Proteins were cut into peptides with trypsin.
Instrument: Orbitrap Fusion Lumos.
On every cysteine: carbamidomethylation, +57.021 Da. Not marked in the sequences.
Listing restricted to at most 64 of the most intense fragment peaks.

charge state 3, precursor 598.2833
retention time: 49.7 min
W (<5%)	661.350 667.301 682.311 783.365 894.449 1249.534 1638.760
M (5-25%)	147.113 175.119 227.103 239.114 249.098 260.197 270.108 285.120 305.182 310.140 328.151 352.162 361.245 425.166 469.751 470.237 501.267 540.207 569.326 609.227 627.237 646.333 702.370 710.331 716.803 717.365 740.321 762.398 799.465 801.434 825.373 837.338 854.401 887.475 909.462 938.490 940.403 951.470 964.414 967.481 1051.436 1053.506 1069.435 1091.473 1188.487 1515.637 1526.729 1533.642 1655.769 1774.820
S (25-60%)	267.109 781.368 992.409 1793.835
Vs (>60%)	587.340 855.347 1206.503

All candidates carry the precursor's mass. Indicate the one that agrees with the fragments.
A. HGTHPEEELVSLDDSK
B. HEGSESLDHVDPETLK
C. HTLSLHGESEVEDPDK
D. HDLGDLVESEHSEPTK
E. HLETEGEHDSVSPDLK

Choice B (HEGSESLDHVDPETLK). For the b and y ions, the match counts are 2 for A, 20 for B, 3 for C, 2 for D and 5 for E.

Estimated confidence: very high
Ions assigned: y1 (147.113); y2 (260.197); y3 (361.245); y5 (587.340); y6 (702.370); y7 (801.434); y8 (938.490); y8++ (469.751); y14 (1526.729); y15 (1655.769); b2 (267.109); b5 (540.207); b6 (627.237); b7 (740.321); b8 (855.347); b9 (992.409); b10 (1091.473); b11 (1206.503); b13++ (716.803); b14 (1533.642); y5-H2O (569.326); y15-NH3 (1638.760); b2-H2O (249.098); b6-H2O (609.227); b8-H2O (837.338); b11-H2O (1188.487); b14-H2O (1515.637); a2 (239.114); a9 (964.414); int(PE) (227.103); int(PET-H2O) (310.140); int(PET) (328.151); int(DHV) (352.162)